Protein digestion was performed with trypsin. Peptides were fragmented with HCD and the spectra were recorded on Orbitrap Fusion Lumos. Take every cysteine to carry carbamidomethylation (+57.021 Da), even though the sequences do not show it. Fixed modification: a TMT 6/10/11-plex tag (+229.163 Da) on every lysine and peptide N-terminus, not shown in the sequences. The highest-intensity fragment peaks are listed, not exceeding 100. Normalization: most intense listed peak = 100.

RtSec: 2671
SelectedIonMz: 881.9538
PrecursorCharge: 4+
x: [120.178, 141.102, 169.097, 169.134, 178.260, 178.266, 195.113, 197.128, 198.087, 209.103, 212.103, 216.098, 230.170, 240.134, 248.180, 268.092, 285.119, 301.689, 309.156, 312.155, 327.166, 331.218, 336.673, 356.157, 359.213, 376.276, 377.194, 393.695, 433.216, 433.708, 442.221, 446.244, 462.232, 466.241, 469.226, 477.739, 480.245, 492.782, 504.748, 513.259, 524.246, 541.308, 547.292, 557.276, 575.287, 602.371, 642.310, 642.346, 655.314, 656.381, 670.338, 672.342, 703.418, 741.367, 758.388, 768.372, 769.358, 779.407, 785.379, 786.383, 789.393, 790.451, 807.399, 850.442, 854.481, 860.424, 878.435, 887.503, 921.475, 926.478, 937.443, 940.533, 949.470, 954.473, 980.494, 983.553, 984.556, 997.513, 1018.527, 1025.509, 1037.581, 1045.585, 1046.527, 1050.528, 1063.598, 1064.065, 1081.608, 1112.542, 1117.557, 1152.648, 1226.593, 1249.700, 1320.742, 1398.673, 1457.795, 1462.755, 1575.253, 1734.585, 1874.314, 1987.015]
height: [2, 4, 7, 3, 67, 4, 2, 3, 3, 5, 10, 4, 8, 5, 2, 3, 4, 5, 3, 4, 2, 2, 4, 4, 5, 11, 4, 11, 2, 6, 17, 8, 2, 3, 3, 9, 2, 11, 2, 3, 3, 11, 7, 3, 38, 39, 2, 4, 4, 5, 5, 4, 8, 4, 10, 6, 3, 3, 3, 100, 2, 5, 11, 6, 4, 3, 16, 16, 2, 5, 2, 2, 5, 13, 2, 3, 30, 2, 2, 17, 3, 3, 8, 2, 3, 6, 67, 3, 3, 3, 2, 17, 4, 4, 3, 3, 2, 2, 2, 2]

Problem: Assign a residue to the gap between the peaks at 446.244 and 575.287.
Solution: The step is 129.043; glutamate (E) has residue mass 129.043 and matches it.

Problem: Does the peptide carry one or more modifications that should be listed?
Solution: No, none.

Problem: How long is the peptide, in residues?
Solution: It has 31 residues.

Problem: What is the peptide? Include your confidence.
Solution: ESEPNPAASNTAPVDTTGVHAPAPPPSTPEK
ID confidence: 99%
Competing matches: n/a

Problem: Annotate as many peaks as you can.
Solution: {"int(PA-CO)": 141.102, "int(PA)": 169.097, "int(PV-CO)": 169.134, "int(PP)": 195.113, "int(PV)": 197.128, "int(NT-H2O)": 198.087, "int(HA)": 209.103, "int(PN)": 212.103, "int(NT)": 216.098, "intact tag": 230.170, "int(PAA)": 240.134, "y3^2": 301.689, "int(PNP)": 309.156, "int(PVD)": 312.155, "int(PAAS)": 327.166, "a1": 331.218, "b1": 359.213, "y1": 376.276, "int(HAPA)": 377.194, "b2": 446.244, "int(PPPST)": 480.245, "y7^2": 492.782, "y8^2": 541.308, "a3": 547.292, "b3-H2O": 557.276, "b3": 575.287, "y3": 602.371, "b4": 672.342, "y4": 703.418, "a5": 758.388, "b5-H2O": 768.372, "b5-NH3": 769.358, "b5": 786.383, "y5": 790.451, "y6": 887.503, "a7": 926.478, "b7-NH3": 937.443, "b7": 954.473, "y7": 984.556, "a8": 997.513, "b8": 1025.509, "y8-H2O": 1063.598, "y19^2": 1064.065, "y8": 1081.608, "b9": 1112.542, "y9": 1152.648, "b10": 1226.593, "y10": 1249.700, "y11": 1320.742, "b12": 1398.673, "y12": 1457.795, "b30^2": 1575.253}